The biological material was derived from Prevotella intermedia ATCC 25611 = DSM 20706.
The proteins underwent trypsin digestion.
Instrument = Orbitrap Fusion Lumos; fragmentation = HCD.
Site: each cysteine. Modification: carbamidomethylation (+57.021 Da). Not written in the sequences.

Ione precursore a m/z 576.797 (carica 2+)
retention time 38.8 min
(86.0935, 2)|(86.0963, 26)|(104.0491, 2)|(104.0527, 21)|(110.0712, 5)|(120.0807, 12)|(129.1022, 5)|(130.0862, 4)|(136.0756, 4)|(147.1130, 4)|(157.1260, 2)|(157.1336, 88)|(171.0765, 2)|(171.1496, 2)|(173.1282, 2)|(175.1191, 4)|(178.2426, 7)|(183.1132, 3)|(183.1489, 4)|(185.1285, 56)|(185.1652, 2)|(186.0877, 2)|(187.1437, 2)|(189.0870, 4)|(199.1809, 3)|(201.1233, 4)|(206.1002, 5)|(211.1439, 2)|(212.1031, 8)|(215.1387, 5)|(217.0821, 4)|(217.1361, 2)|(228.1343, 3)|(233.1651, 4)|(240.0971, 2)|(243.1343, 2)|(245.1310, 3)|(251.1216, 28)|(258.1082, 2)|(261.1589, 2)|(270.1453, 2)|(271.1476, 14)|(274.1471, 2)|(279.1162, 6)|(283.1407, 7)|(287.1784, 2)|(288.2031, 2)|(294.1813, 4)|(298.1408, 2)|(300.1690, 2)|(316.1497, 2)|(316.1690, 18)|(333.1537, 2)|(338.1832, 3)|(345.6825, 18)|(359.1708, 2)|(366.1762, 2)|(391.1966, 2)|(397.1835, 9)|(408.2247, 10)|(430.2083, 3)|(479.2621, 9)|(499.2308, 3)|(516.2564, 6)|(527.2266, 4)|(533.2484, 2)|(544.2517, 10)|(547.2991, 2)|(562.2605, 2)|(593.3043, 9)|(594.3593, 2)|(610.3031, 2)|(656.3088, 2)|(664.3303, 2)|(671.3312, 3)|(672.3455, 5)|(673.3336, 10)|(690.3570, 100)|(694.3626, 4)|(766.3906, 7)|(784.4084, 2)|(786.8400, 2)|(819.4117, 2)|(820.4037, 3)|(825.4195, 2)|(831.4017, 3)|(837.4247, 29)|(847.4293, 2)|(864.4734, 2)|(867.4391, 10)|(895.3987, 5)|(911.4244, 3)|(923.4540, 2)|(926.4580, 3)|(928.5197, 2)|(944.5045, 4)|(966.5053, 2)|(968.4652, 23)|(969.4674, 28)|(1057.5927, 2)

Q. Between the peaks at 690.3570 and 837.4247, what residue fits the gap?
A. The gap equals 147.0677 and corresponds to phenylalanine (F), which has a residue mass of 147.0684.

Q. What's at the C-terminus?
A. Lysine (K)

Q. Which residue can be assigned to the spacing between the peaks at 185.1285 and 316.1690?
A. Gap: 131.0405 | Match: methionine (M) | Residue mass: 131.0405

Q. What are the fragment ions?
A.
ion	m/z
y(1)	147.1130
y(2)	294.1813
y(3)	408.2247
y(4)	479.2621
y(5)	593.3043
y(6)	690.3570
y(6)++	345.6825
y(7)	837.4247
y(8)	968.4652
b(2)	185.1285
b(3)	316.1690
y(1)-H2O	129.1022
y(1)-NH3	130.0862
y(3)-NH3	391.1966
y(6)-NH3	673.3336
y(7)-NH3	820.4037
a(2)	157.1336
int(NA)	186.0877
int(PN)	212.1031
int(IM-CO)	217.1361
int(IM)	245.1310
int(MF-CO)	251.1216
int(MF)	279.1162
int(PNA)	283.1407
int(ANF)	333.1537
int(FPN)	359.1708
int(PNAN)	397.1835
int(FPNA)	430.2083
int(PNANF)	544.2517
Imm-L/I	86.0963
Imm-M	104.0527
Imm-F	120.0807
y(8) isotope	969.4674

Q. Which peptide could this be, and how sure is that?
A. AIMFPNANFK (confident, 99%)

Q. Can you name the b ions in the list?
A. b2 and b3.

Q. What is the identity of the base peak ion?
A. m/z 690.3570 is identified as y(6), representing the last 6 residues (PNANFK), charge 1+.

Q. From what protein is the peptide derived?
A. Ribosomal RNA small subunit methyltransferase G (rsmG, A0A1P8JP14), residues 83 to 92.

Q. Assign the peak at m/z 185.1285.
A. m/z 185.1285 corresponds to b(2), i.e. the first 2 residues (AI), charge 1+.